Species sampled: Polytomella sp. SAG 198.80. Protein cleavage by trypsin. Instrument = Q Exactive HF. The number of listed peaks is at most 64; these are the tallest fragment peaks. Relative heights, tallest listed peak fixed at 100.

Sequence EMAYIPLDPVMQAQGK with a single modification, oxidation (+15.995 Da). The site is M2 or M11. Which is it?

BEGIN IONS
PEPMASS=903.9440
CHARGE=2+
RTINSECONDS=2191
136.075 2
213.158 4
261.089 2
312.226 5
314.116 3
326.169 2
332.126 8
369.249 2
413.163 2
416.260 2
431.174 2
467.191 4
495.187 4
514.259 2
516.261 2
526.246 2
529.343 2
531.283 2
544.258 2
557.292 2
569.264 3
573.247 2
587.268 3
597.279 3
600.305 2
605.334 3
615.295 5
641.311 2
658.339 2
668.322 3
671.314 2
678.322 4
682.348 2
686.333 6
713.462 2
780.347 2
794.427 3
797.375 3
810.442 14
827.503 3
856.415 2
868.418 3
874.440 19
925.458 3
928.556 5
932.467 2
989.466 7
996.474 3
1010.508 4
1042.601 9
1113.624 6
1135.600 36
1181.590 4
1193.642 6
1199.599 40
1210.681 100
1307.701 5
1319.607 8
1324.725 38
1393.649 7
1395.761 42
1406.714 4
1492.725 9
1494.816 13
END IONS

The modification must be on M11, not on M2, to fit b3 at 332.126, y8 at 874.440 and y11 at 1199.599. site: M11 | peptide: EMAYIPLDPVM(+15.99)QAQGK.

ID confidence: 0.99
Marked peaks: 531.283 [y5], 678.322 [y6 +M(+15.99)], 874.440 [y8 +PV], 989.466 [y9 +D], 1199.599 [y11 +PL], 600.305 [y11^2], 261.089 [b2 +EM], 332.126 [b3 +A], 495.187 [b4 +Y], 514.259 [y5-NH3], 810.442 [y8-CH4SO], 1135.600 [y11-CH4SO], 1181.590 [y11-H2O], 314.116 [b3-H2O], 467.191 [a4], 136.075 [immonium Y]